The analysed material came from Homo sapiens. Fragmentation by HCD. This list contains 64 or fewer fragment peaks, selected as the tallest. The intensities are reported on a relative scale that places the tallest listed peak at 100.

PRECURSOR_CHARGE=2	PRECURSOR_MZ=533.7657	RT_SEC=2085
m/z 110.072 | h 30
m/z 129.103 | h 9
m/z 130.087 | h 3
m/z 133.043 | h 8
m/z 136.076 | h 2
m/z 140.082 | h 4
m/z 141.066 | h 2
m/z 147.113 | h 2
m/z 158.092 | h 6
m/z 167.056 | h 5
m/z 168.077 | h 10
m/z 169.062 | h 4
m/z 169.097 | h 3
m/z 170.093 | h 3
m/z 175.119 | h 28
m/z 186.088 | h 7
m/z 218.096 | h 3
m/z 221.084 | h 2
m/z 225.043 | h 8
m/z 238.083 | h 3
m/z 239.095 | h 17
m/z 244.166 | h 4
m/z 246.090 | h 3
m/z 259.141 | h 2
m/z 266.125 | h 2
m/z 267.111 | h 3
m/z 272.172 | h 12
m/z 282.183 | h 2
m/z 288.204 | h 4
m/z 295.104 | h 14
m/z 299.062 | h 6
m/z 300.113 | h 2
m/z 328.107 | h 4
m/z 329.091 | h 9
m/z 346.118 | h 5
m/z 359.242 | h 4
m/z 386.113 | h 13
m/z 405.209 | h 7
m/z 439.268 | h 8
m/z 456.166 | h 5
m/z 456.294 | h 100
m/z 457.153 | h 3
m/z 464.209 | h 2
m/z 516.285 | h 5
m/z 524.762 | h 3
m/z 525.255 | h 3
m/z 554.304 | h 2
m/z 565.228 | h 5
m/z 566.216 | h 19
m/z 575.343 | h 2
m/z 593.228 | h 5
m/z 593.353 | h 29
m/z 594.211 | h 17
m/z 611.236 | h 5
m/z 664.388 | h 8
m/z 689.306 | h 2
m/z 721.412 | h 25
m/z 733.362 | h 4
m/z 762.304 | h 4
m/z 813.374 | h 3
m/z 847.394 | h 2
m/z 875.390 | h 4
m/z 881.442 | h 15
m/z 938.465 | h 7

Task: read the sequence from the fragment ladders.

The 2+ precursor ion, m/z 533.7657, has neutral mass 1065.517 Da.

y series | from C-terminus | start H2O + H+ (19.018):
y1 175.119: +156.101 = R
y2 288.204: +113.085 = L/I
y3 359.242: +71.038 = A
y4 456.294: +97.052 = P
y5 593.353: +137.059 = H
y6 664.388: +71.035 = A
y7 721.412: +57.024 = G
y8 881.442: +160.030 = C(+57.02)
y9 938.465: +57.023 = G
Step from the final y ion to the whole peptide (MH+): 128.06 = Q

Series: b; read from: N-terminus; start: a proton (1.007):
b2 186.088: +185.081 = a gap (could be A + N, or G + Q, in either order)
b3 346.118: +160.030 = C(+57.02)
b 611.236: +265.118 = a gap (could be H + Q, in either order)

Sequence matched: QGC(+57.02)GAHPAIR (theoretical mass 1065.514 Da). The steps do not tell L from I, so the letters chosen there are not shown by the ladders.

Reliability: 99%
Interpreted peaks: 175.119 y1; 288.204 y2; 359.242 y3; 456.294 y4; 593.353 y5; 664.388 y6; 721.412 y7; 881.442 y8; 938.465 y9; 186.088 b2; 346.118 b3; 611.236 b6; 439.268 y4-NH3; 168.077 b2-H2O; 169.062 b2-NH3; 328.107 b3-H2O; 329.091 b3-NH3; 386.113 b4-NH3; 456.166 b5-H2O; 457.153 b5-NH3; 593.228 b6-H2O; 594.211 b6-NH3; 762.304 b8-NH3; 875.390 b9-NH3; 158.092 a2; 524.762 precursor-H2O 2+; 525.255 precursor-NH3 2+; 169.097 int. PA; 266.125 int. GAH; 282.183 int. PAI; 110.072 H immonium; 133.043 C(cam) immonium